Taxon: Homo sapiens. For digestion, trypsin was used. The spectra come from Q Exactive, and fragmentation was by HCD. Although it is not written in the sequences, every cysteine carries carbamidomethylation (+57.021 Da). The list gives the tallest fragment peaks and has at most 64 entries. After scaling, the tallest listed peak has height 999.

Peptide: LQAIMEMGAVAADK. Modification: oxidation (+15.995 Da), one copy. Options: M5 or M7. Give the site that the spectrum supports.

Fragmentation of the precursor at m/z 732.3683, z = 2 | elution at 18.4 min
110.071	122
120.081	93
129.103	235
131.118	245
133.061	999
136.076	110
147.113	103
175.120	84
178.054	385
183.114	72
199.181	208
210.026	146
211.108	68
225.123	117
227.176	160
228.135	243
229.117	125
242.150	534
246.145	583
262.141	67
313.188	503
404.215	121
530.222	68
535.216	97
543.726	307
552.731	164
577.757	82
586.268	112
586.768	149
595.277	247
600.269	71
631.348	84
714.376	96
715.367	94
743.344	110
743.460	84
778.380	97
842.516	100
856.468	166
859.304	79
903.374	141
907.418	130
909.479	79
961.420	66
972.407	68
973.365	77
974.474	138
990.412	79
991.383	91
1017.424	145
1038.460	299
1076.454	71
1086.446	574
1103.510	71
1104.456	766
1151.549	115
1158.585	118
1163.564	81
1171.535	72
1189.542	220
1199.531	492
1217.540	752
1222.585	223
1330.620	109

Position of the modification: M7. Written out: LQAIMEM[Oxidation]GAVAADK. ion(s): y8 at 778.380 and y9 at 907.418 | fits: M7 | does not fit: M5.

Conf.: 99%
Peak assignments: 147.11 is y1, 262.14 is y2, 404.22 is y4, 631.35 is y7, 778.38 is y8, 907.42 is y9, 1038.46 is y10, 1151.55 is y11, 1222.59 is y12, 242.15 is b2, 313.19 is b3, 129.10 is y1-H2O, 714.38 is y8-CH4SO, 1158.59 is y12-CH4SO, 225.12 is b2-NH3